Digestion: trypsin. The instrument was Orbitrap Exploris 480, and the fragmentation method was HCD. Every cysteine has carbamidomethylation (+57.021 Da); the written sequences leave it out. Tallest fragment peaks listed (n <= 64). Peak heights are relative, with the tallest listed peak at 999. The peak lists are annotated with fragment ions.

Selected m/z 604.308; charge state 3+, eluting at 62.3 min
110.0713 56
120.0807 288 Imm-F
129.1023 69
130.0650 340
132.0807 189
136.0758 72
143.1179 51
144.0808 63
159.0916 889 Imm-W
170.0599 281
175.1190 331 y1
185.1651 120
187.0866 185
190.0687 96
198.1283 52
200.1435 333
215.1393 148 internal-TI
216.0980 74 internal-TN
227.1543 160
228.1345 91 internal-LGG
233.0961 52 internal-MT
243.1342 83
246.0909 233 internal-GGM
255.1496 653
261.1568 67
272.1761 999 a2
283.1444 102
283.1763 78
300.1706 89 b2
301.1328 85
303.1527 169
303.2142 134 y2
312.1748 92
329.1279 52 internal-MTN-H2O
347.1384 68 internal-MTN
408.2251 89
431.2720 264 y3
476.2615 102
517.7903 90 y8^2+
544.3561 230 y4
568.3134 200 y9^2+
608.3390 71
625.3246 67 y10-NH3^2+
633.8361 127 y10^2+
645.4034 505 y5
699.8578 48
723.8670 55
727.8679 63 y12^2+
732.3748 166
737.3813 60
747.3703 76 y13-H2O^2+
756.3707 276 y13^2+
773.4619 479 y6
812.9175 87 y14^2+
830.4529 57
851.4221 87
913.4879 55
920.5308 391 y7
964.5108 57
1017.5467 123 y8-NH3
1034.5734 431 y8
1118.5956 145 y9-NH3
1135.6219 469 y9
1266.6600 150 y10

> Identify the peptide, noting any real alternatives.
WLGGMMTNFQTIQKR 0.99

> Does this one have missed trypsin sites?
The sequence shows 1: after K14.

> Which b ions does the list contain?
b2.